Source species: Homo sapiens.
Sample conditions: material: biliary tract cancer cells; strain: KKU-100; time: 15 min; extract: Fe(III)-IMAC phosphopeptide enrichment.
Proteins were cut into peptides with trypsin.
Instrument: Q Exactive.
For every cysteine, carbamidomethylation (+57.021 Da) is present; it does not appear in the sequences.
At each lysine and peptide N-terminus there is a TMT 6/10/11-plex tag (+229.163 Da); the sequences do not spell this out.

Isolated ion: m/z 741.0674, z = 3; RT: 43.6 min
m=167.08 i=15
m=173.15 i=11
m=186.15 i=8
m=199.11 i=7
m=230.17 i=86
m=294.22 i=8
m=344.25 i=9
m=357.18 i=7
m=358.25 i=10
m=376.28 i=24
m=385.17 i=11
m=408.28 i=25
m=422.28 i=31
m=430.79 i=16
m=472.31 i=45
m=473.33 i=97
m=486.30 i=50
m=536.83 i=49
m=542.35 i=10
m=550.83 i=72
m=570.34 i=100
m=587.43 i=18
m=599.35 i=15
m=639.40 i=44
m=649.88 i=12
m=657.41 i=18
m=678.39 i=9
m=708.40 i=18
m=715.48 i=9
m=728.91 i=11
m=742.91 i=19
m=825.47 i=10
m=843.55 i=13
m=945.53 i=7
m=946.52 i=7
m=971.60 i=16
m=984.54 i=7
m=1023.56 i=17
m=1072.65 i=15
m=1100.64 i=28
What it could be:
#1 KQQQEPTGEPS[+79.9663]PK, 99%
PTMs: phosphorylation on S11
Calculated mass: 2220.1760 Da
Mass error: +2.0 ppm
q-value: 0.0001
Source protein: High mobility group protein HMGI-C (HMGA2, P52926)
Residues: 34-46
Organism: Homo sapiens
Order taken from the database: P10-S11
Identified fragments: internal PT (199.11); cleaved tag (230.17); b1^2+ (294.22); b2^2+ (358.25); y1 (376.28); internal EPTG (385.17); b3^2+ (422.28); y2 (473.33); b4^2+ (486.30); y3-H3PO4 (542.35); b5^2+ (550.83); b1 (587.43); b6^2+ (599.35); y4-H3PO4 (639.40); b7^2+ (649.88); b8^2+ (678.39); precursor-H3PO4^3+ (708.40); b2 (715.48); b9^2+ (742.91); y6-H3PO4 (825.47); b3 (843.55); b4 (971.60); y8-H3PO4 (1023.56); a5 (1072.65); b5 (1100.64)